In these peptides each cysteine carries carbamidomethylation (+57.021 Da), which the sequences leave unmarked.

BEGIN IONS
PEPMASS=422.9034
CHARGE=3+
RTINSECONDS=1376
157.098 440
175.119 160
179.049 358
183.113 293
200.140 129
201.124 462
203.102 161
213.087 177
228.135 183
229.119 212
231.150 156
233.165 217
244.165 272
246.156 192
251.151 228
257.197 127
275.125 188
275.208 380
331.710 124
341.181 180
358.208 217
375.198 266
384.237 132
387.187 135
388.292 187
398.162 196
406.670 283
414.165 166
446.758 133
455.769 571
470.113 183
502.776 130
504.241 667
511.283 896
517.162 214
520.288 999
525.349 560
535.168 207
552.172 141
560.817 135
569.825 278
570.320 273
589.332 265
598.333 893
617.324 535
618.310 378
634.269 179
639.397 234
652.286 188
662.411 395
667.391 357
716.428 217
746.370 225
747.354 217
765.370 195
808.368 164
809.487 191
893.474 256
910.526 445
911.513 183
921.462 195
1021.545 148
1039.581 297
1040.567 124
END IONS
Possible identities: {"AGVETFHHLKK": "secure, 99%"}
Intensity explained: 49% | Backbone bonds with an ion: 9 of 10 | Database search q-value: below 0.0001 | Protein: Enolase (eno, O66778) | Protein positions: 181-191 | Taxon: Aquifex aeolicus | Measured neutral mass: 1265.688 Da | Stretches of unproven order: none
What each peak is:
- 157.098: int. GV
- 200.140: a3
- 201.124: int. VE-CO
- 228.135: b3
- 229.119: int. VE
- 251.151: int. HL
- 257.197: y2-H2O
- 275.125: int. HH
- 275.208: y2
- 331.710: y5^2
- 387.187: int. GVET
- 388.292: y3
- 446.758: y7-H2O^2
- 455.769: y7^2
- 511.283: y8-H2O^2
- 520.288: y8^2
- 525.349: y4
- 560.817: y9-H2O^2
- 569.825: y9^2
- 589.332: y10-H2O^2
- 598.333: y10^2
- 662.411: y5
- 809.487: y6
- 910.526: y7
- 1039.581: y8

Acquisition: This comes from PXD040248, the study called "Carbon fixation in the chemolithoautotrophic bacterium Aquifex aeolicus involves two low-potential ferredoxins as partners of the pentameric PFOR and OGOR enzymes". The specimen is from Aquifex aeolicus. Recorded for this sample: strain: VF5; material: cells; medium: SME mineral medium with H2/CO2 and thiosulfate; time: late exponential phase; extract: soluble fraction. Cleavage enzyme: trypsin. Mass spectrometer: Q Exactive. Fragmentation method: HCD.